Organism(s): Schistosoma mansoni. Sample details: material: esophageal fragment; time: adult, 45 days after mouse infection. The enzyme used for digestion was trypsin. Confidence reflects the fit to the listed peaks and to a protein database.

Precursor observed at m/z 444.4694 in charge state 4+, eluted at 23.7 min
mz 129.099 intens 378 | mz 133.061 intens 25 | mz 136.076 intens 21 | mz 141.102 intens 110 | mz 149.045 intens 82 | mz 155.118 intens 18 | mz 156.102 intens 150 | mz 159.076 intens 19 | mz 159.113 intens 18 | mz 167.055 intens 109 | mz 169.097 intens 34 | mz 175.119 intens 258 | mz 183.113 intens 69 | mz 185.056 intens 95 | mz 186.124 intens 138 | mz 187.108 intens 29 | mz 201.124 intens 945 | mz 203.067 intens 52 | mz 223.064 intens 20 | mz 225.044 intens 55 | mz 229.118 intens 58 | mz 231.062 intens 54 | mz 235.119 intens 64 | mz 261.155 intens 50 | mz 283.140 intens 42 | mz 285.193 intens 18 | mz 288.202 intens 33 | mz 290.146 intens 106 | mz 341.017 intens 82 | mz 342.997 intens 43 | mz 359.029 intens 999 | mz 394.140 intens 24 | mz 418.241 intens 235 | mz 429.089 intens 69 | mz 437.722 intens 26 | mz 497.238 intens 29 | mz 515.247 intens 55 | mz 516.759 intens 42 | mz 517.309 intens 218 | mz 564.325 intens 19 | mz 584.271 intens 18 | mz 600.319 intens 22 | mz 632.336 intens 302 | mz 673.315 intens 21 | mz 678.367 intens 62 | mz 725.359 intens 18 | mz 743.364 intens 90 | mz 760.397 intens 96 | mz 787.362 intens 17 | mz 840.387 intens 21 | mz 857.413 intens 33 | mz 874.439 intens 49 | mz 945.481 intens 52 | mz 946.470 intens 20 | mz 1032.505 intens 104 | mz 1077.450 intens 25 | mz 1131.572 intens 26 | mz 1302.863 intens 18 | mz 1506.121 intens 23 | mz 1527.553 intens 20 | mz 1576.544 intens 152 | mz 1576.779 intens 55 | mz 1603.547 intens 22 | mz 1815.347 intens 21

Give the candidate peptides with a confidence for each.
DIDDGKVSANQDVKDR
Probability: 99%
Other possibilities: none

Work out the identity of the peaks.
y1: 175.12
y2: 290.15
y3: 418.24
y4: 517.31
y5: 632.34
y6: 760.40
y7: 874.44
y7^2+: 437.72
y8: 945.48
y9: 1032.51
y9^2+: 516.76
y10: 1131.57
b2: 229.12
b7: 743.36
y7-NH3: 857.41
a2: 201.12
int(SA): 159.08
int(VS-CO): 159.11
int(VS-H2O): 169.10
int(GK): 186.12
int(VS): 187.11
int(DD-CO): 203.07
int(DD): 231.06
int(GKV): 285.19

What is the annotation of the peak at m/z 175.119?
Assignment for m/z 175.119: y1, i.e. the last residue (R), charge 1+.

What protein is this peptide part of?
Tr-type G domain-containing protein (A0A5K4F8X9), residues 608 to 623.